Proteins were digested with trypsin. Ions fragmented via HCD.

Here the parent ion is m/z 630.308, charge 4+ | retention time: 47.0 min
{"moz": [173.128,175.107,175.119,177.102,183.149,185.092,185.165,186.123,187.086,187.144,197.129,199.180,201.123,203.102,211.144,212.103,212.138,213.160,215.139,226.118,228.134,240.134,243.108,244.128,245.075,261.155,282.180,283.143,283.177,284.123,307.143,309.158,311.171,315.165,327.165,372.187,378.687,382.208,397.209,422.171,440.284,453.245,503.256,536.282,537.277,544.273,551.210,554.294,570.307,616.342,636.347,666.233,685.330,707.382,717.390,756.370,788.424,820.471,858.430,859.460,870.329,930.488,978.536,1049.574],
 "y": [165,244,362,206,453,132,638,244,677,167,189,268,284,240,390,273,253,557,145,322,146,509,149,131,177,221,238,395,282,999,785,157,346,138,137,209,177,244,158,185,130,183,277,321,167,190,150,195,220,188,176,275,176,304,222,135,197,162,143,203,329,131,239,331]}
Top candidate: AK(+57.02)TADAKDPLAIPADLGFDEDC(+57.02)K
Match confidence: 0.20
Runners-up: (+57.02)-AKTADAKDPLAIPADLGFDEDC(+57.02)K - 0.10; something else - 0.70
Measured neutral mass: 2517.203 Da
Assigned peaks under the best match:
307.143 y2
422.171 y3
551.210 y4
666.233 y5
870.329 y7
544.273 b5
858.430 b8
570.307 b11++
240.134 b2-NH3